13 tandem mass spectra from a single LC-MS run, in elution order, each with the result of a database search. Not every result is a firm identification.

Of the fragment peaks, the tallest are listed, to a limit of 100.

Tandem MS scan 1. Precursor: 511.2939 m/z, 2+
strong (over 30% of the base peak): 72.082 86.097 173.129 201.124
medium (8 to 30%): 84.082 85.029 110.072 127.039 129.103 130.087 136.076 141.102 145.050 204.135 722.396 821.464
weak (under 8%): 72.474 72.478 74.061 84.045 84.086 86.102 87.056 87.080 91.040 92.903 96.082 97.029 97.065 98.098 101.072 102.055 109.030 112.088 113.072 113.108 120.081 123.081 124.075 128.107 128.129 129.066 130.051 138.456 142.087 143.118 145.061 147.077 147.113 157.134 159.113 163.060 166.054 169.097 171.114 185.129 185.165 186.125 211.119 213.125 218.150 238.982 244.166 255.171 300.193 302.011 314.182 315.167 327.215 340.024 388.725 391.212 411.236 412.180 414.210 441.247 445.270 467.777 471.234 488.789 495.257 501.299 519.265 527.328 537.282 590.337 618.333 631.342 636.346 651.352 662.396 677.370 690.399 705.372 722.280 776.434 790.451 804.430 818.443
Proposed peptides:
1. (fo)-LLHALNQGK (less likely)
Ions assigned: Q-NH3 immonium 84.05 | K-NH3 immonium 84.08 | L/I immonium 86.10 | N immonium 87.06 | Q immonium 101.07 | H immonium 110.07 | y1-H2O 129.10 | y1-NH3 130.09 | b1 142.09 | y1 147.11 | y2-H2O 186.13 | y2 204.14 | b2 255.17 | y3-H2O 314.18 | y3-NH3 315.17 | a6 662.40 | b6 690.40 | b7 818.44

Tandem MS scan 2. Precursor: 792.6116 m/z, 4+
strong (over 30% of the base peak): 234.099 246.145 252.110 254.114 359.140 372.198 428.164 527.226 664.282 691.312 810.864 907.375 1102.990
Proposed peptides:
1. GHGTSSHGANPHGTNPHKGSGSAAPSSPGGM(ox)SVQ with an M+1 precursor (about even)
2. GHGTSSHGAN(deam)PHGTNPHKGSGSAAPSSPGGM(ox)SVQ (less likely)
The 1 Da shift has two readings: isotope or deamidation.
Ions assigned, assuming the first: b3-H2O 234.10 | y2 246.15 | b3 252.11 | int(PGGM(ox)) 359.14 | b6 527.23 | b7 664.28 | y7 691.31 | b24(2+) 1102.99

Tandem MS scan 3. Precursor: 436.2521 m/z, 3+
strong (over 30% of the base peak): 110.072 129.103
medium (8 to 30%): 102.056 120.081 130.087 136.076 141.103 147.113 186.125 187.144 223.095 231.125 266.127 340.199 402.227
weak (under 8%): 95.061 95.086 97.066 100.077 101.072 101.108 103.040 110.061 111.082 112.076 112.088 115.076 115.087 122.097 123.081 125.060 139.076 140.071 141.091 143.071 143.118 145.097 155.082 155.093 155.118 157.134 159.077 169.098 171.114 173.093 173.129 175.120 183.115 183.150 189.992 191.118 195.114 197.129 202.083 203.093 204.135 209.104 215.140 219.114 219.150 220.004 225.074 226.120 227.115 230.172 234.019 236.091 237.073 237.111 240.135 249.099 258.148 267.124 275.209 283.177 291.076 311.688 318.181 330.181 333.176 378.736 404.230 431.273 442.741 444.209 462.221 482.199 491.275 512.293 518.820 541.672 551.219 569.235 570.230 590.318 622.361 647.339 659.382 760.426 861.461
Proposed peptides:
1. KAFVTLK(cam)EGEK (less likely)
2. K(cam)AFVTLKEGEK (less likely)
3. (cam)-KAFVTLKEGEK (less likely)
The peaks do not settle the modification site.
Ions assigned, assuming the first: a1 101.11 | E immonium 102.06 | F immonium 120.08 | y1-H2O 129.10 | y1-NH3 130.09 | y1 147.11 | b2-NH3 183.12 | y2-H2O 258.15 | b3-NH3 330.18 | y3 333.18 | y4-H2O 444.21 | y4 462.22 | y5 647.34 | y6 760.43 | y7 861.46

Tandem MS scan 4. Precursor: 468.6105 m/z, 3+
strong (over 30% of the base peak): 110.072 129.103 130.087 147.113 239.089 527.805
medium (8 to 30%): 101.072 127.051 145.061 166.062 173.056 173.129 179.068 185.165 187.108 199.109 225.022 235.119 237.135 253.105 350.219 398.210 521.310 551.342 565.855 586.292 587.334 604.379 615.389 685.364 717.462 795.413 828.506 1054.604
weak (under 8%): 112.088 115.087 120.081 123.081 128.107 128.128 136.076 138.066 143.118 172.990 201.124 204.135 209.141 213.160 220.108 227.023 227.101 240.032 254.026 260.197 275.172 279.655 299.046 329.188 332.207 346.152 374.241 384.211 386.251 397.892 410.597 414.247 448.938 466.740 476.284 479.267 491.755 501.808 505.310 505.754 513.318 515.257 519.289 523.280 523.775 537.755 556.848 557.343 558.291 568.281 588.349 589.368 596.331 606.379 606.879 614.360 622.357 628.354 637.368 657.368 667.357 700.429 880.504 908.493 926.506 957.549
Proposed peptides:
1. GDVSRAVIVRTTK with an M+2 precursor (highly likely)
Matched intensity: 30% | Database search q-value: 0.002 | Organism: Nitrospira moscoviensis | Order not shown by the fragments: S4-R5, R10-T12
Ions assigned: R-NH3 immonium 112.09 | y1-H2O 129.10 | y1-NH3 130.09 | a2 145.06 | y1 147.11 | b2 173.06 | y11(3+) 410.60 | int(VSRA) 414.25 | y12(3+) 448.94 | y4 505.31 | b5 515.26 | y10-H2O(2+) 556.85 | y10-NH3(2+) 557.34 | y10(2+) 565.86 | b6-H2O 568.28 | b6 586.29 | y5 604.38 | y11-H2O(2+) 606.38 | y11-NH3(2+) 606.88 | y11(2+) 615.39 | b12(2+) 628.35 | a7 657.37 | b7-H2O 667.36 | b7 685.36 | y6 717.46

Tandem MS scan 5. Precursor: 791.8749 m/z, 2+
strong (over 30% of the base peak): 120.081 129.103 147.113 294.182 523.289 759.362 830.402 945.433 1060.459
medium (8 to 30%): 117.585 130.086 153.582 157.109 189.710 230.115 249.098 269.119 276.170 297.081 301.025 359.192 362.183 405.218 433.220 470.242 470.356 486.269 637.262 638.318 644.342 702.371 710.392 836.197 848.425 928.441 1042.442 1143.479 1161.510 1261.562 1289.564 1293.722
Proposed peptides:
1. RSLETGDAN(deam)DTQFK (almost certain)
Mass error: +5.2 ppm | Matched intensity: 74% | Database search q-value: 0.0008 | Organism: Nitrospira moscoviensis | Order not shown by the fragments: R1-E4, T5-G6
Ions assigned: F immonium 120.08 | y1-H2O 129.10 | y1-NH3 130.09 | y1 147.11 | int(TQ) 230.12 | y2-H2O 276.17 | y2 294.18 | y3-NH3 405.22 | b4 486.27 | y4 523.29 | y5 638.32 | b6 644.34 | b7 759.36 | b8 830.40 | b9 945.43 | b10-H2O 1042.44 | b10 1060.46 | b11 1161.51 | b12 1289.56

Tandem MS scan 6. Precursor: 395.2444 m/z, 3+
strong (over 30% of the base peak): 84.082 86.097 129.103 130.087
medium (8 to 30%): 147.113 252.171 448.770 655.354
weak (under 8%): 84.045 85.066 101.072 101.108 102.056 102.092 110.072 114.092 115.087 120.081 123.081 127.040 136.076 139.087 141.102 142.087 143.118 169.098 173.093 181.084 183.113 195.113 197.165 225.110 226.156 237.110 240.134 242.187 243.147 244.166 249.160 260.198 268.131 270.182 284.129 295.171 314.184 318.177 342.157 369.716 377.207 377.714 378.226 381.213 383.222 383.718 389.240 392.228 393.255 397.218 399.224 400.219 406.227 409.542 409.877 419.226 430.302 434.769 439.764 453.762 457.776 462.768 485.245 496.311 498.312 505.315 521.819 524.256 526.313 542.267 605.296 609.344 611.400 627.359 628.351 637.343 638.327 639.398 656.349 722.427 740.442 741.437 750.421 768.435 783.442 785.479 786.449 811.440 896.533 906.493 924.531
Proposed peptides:
1. (fo)-LKEAQRGLIK (highly likely)
Mass error: +2.5 ppm | Matched intensity: 74% | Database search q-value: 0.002 | Organism: Nitrospira moscoviensis | Order not shown by the fragments: A4-R6
Ions assigned: E-H2O immonium 84.05 | K-NH3 immonium 84.08 | L/I immonium 86.10 | Q immonium 101.07 | K immonium 101.11 | E immonium 102.06 | a1 114.09 | y1-H2O 129.10 | y1-NH3 130.09 | b1 142.09 | y1 147.11 | a2 242.19 | b2-H2O 252.17 | y2 260.20 | b2 270.18 | b6(2+) 377.71 | b3-H2O 381.21 | precursor-H2O(3+) 389.24 | y7(2+) 393.26 | b7-H2O(2+) 397.22 | b3 399.22 | b7(2+) 406.23 | y4 430.30 | y8-H2O(2+) 448.77 | b8-H2O(2+) 453.76 | y8(2+) 457.78 | b8(2+) 462.77 | int(EAQR) 485.25 | y9(2+) 521.82 | b7 811.44 | y8-H2O 896.53 | b8 924.53

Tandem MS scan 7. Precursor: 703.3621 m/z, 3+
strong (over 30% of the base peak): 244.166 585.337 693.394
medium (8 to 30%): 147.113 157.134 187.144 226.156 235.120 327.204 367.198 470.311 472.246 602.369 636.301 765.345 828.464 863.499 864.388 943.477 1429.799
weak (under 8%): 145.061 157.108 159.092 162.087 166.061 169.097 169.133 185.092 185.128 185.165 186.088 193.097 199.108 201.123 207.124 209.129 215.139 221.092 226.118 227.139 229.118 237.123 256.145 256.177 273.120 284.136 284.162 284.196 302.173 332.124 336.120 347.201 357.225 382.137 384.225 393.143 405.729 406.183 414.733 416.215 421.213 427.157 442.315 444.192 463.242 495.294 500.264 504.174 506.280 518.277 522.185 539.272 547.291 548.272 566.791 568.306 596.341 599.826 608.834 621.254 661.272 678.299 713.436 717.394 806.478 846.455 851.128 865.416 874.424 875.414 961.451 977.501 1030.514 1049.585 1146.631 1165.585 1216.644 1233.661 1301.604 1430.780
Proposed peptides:
1. SGQGNPHPVSPWGLPTKGYK with an M+1 precursor (almost certain)
Matched intensity: 29% | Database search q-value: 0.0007 | Organism: Nitrospira moscoviensis | Order not shown by the fragments: S1-G2, G4-H7, P8-V9, G18-Y19
Ions assigned: b2 145.06 | y1 147.11 | W immonium 159.09 | b3 273.12 | int(PVS) 284.16 | int(PTK) 327.20 | y6(2+) 347.20 | y3 367.20 | int(PTKG) 384.23 | int(GNPH) 406.18 | b5-NH3 427.16 | y4 495.29 | int(PHPVS) 518.28 | int(PTKGY) 547.29 | y5 596.34 | b7-NH3 661.27 | b7 678.30 | y6 693.39 | y7 806.48 | y8 863.50 | b9 874.42 | b10 961.45 | y9 1049.59 | y10 1146.63 | y11-NH3 1216.64 | y11 1233.66 | b13 1301.60 | y13 1429.80

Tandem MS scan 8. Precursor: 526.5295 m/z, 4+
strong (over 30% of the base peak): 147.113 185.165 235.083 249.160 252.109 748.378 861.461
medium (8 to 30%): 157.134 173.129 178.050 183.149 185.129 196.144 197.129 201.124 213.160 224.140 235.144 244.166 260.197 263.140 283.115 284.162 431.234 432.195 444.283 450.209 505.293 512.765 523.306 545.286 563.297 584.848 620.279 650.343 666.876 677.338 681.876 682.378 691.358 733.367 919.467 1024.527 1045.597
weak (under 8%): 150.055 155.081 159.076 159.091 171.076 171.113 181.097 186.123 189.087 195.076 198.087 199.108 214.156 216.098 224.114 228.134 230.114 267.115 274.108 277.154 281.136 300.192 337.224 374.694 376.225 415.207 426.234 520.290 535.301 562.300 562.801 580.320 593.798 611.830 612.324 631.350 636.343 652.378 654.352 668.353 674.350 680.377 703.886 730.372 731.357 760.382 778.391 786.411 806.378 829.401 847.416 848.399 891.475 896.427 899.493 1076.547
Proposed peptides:
1. NHPTINTSLVYIGADRAMK with an M+2 precursor (almost certain)
Matched intensity: 66% | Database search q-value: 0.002 | Organism: Nitrospira moscoviensis | Order not shown by the fragments: N1-H2, P3-T4, S8-L9, A14-D15, R16-M18
Ions assigned: y1 147.11 | int(TS-H2O) 171.08 | int(IG) 171.11 | int(SL-CO) 173.13 | int(PT-H2O) 181.10 | int(LV-CO) 185.17 | int(TS) 189.09 | int(NT-H2O) 198.09 | int(PT) 199.11 | int(SL) 201.12 | int(LV) 213.16 | int(NT) 216.10 | a2 224.11 | int(IN) 228.13 | b2-NH3 235.08 | int(VY-CO) 235.14 | int(YI-CO) 249.16 | b2 252.11 | int(VY) 263.14 | int(YI) 277.15 | int(SLV) 300.19 | y7(2+) 374.69 | int(LVY) 376.23 | int(PTIN) 426.23 | y8(2+) 431.23 | b4-H2O 432.20 | b4 450.21 | y4 505.29 | y9(2+) 512.77 | a5 535.30 | b5-H2O 545.29 | y10(2+) 562.30 | y10(2+) iso1 562.80 | b5 563.30 | b12-H2O(2+) 668.35 | b6 677.34 | y6 691.36 | y13-H2O(2+) 703.89 | y7-H2O 730.37 | y7-NH3 731.36 | y7 748.38 | b7-H2O 760.38 | b7 778.39 | b8-H2O 847.42 | b8-NH3 848.40 | y8 861.46 | y9 1024.53

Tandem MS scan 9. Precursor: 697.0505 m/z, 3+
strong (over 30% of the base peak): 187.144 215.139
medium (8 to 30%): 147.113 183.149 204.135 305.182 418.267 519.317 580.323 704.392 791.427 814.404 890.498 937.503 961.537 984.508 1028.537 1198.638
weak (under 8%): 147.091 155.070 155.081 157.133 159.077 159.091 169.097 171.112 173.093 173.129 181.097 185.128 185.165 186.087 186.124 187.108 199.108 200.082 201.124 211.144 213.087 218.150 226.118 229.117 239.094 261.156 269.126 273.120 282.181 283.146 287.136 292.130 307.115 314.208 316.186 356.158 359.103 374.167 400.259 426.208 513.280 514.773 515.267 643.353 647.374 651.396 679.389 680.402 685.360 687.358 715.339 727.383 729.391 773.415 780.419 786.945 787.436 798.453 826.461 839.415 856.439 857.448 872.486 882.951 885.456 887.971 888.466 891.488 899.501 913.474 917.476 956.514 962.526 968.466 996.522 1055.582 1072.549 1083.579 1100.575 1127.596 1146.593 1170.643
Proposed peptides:
1. TLVSDGRVAEVAVSGQTLTGK with an M+1 precursor (almost certain)
Matched intensity: 60% | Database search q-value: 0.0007 | Organism: Nitrospira moscoviensis | Order not shown by the fragments: T1-L2, S4-D5, G6-R7, V8-A9
Ions assigned: y1 147.11 | int(TG) 159.08 | int(VA) 171.11 | int(GQ) 186.09 | y2-H2O 186.12 | y2-NH3 187.11 | a2 187.14 | y4-NH3(2+) 201.12 | y2 204.14 | b2 215.14 | int(EV) 229.12 | int(GQT-H2O) 269.13 | int(SGQ) 273.12 | int(GQT) 287.14 | y3 305.18 | b3 314.21 | int(TLT) 316.19 | int(SGQT) 374.17 | y4-H2O 400.26 | y4 418.27 | b10(2+) 514.77 | y5 519.32 | y6 647.37 | y7 704.39 | b7 729.39 | y8-H2O 773.42 | y16(2+) 786.95 | y8 791.43 | y9-H2O 872.49 | y18(2+) 887.97 | y18(2+) iso1 888.47 | y9 890.50 | b9 899.50 | y19(2+) 937.50 | y10 961.54 | b10 1028.54 | b12 1198.64

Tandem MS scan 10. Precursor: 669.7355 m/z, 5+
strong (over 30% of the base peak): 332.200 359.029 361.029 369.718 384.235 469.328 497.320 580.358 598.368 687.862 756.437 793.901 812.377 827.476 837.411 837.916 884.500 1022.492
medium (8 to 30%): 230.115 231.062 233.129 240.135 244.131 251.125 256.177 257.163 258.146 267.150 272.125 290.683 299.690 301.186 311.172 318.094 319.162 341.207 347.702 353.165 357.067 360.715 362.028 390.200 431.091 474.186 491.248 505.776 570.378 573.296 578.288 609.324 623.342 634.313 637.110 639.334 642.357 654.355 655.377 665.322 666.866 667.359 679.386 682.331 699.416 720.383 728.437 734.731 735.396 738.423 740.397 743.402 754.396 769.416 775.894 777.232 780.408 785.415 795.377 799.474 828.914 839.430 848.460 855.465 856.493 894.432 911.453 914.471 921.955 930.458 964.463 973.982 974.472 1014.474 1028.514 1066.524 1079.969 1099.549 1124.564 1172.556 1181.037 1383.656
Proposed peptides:
1. RVQLTTGAGVDDSPSWSPDGRHLVFSSTADGK with an M+1 precursor (almost certain)
Matched intensity: 58% | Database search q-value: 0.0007 | Organism: Nitrospira moscoviensis | Order not shown by the fragments: R1-V2, D11-S13, P18-D19, G20-L23, D30-G31
Ions assigned: int(TGA) 230.12 | int(DD) 231.06 | b2 256.18 | int(GVD) 272.13 | b5-H2O(2+) 290.68 | b5(2+) 299.69 | int(DDS) 318.09 | y3 319.16 | b6-H2O(2+) 341.21 | b7-H2O(2+) 369.72 | b3 384.24 | y4 390.20 | a4 469.33 | y5 491.25 | b4 497.32 | a5 570.38 | y6 578.29 | b5-H2O 580.36 | b5 598.37 | y7 665.32 | y13(2+) 687.86 | b6 699.42 | b7-H2O 738.42 | b7 756.44 | y15(2+) 793.90 | y8 812.38 | b8 827.48 | y16-NH3(2+) 828.91 | y16(2+) 837.41 | y16(2+) iso1 837.92 | b9 884.50 | y9-NH3 894.43 | y9 911.45 | y17-NH3(2+) 921.96 | y17(2+) 930.46 | y18(2+) 973.98 | y19(2+) 1022.49 | b31(3+) 1066.52 | y22(2+) 1181.04

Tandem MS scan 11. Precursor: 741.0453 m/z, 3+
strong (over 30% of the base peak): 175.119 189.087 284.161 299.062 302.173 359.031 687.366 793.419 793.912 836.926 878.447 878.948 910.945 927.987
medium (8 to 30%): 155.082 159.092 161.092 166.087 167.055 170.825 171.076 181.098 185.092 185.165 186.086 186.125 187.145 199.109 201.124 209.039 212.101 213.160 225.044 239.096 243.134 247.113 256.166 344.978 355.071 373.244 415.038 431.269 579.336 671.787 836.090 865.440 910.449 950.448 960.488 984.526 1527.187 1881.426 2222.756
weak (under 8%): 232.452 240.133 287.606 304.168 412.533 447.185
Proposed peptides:
1. STLVM(ox)SPDSEFFRYLKQR with an M+1 precursor (almost certain)
Matched intensity: 46% | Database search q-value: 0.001 | Organism: Nitrospira moscoviensis | Order not shown by the fragments: S1-T2, P7-D8, S9-E10, F11-L15, K16-Q17
Ions assigned: a2 161.09 | b2-H2O 171.08 | y1 175.12 | b2 189.09 | b3-H2O 284.16 | b3 302.17 | y3 431.27 | y8(2+) 579.34 | y10(2+) 687.37 | y12(2+) 793.42 | y13(2+) 836.93 | y14-CH4SO(2+) 878.45 | y14-CH4SO(2+) iso1 878.95 | y14(2+) 910.45 | y14(2+) iso1 910.95

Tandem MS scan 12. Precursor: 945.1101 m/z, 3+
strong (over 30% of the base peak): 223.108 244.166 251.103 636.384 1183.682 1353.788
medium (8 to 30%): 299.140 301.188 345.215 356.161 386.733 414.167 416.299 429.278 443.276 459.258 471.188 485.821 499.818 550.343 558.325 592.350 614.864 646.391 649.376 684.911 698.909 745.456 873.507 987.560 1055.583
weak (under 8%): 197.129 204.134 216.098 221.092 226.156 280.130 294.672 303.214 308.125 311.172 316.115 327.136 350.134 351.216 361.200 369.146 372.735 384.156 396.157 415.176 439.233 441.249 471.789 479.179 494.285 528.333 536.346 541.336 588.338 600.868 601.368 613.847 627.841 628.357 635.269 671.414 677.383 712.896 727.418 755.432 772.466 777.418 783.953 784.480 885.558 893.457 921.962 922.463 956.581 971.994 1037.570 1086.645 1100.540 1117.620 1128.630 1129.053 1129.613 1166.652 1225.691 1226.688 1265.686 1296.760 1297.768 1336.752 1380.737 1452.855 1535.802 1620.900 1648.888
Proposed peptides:
1. SYYYGEEVGYWNH(cam)GDTALIVNTPK (less likely)
2. SYYYGE(cam)EVGYWNHGDTALIVNTPK (less likely)
3. SYYYGEE(cam)VGYWNHGDTALIVNTPK (less likely)
The peaks do not settle the modification site.
Ions assigned, assuming the first: a2 223.11 | y2-H2O 226.16 | y2 244.17 | b2 251.10 | int(GEE) 316.12 | y3 345.22 | int(YGE) 350.13 | int(YYG) 384.16 | b3-H2O 396.16 | b3 414.17 | y4-H2O 441.25 | y4 459.26 | int(YGEE) 479.18 | y5 558.33 | y6 671.41 | y15(2+) 893.46 | y16(2+) 921.96 | y16(2+) iso1 922.46 | y9 956.58 | y19(2+) 1100.54 | y11 1128.63 | y20(2+) 1129.05

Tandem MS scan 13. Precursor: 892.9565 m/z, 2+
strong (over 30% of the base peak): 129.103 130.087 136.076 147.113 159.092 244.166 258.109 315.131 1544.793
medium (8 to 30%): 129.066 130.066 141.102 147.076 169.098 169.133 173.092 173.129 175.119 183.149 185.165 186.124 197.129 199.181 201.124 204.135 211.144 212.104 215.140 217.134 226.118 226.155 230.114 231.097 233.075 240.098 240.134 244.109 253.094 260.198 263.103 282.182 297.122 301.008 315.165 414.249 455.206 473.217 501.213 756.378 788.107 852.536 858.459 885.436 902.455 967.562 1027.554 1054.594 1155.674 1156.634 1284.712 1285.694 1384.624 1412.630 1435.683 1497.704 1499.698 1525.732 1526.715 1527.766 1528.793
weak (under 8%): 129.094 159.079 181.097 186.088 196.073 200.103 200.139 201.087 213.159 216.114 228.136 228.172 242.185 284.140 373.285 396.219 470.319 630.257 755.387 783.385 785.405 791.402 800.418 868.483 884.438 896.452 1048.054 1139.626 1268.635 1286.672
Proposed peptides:
1. (fo)-TQGWETSFRYQIIK (highly likely)
Mass error: +5.1 ppm | Matched intensity: 49% | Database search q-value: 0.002 | Organism: Nitrospira moscoviensis | Order not shown by the fragments: T1-Q2, F8-Q11
Ions assigned: y1-H2O 129.10 | y1-NH3 130.09 | Y immonium 136.08 | y1 147.11 | W immonium 159.09 | a2 230.11 | b2-H2O 240.10 | y2-H2O 242.19 | b2 258.11 | y2 260.20 | b3-H2O 297.12 | b3 315.13 | y3 373.29 | a4 473.22 | b4 501.21 | b5 630.26 | y12-H2O(2+) 755.39 | precursor-NH3(2+) 884.44 | y7 967.56 | y8 1054.59 | y9 1155.67 | y10 1284.71 | a11 1384.62 | b11 1412.63 | b12 1525.73 | y12 1527.77

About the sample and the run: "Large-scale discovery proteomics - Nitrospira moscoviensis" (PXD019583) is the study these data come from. This one is from Nitrospira moscoviensis. Conditions of this sample: strain: M-1; genome: NZ_CP011801.1; material: cells; medium: NOB mineral salts medium with nitrite; setting: membrane bioreactor, steady state; extract: membrane protein fraction (DDM solubilised). Peptides were generated by digestion with trypsin. The instrument used was Q Exactive.